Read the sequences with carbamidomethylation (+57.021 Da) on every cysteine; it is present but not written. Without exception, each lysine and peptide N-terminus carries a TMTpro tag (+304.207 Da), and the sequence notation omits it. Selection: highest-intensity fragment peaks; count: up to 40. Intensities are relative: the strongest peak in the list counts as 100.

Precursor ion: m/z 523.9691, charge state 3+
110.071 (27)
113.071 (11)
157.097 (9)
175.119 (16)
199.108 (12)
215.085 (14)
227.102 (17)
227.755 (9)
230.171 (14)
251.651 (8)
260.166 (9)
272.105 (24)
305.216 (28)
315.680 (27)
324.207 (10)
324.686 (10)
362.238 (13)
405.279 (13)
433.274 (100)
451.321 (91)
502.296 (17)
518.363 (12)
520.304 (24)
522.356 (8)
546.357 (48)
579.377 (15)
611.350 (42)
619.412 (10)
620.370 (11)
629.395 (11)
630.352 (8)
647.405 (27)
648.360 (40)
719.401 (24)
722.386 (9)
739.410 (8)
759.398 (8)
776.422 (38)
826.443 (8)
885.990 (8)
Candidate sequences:
#1 QITPSQCK	99%
Theoretical neutral mass: 1568.8842 Da
Mass error: +0.8 ppm
Explained intensity: 50%
From protein: Centromere-associated protein E (CENPE, Q02224)
Residues: 2620-2627
Organism: Homo sapiens
Neutral mass: 1568.885 Da
Annotated peaks: [(451.321, "y1"), (611.350, "y2"), (739.410, "y3"), (826.443, "y4"), (433.274, "b1"), (546.357, "b2"), (647.405, "b3"), (722.386, "y3-17"), (629.395, "b3-18"), (405.279, "a1"), (518.363, "a2"), (619.412, "a3"), (199.108, "internal TP"), (305.216, "whole tag")]

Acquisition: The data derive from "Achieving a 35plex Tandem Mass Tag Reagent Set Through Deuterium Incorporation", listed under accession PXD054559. The origin of the sample is Homo sapiens. The sample: material: cells. The protease here was trypsin. The fragmentation method was HCD.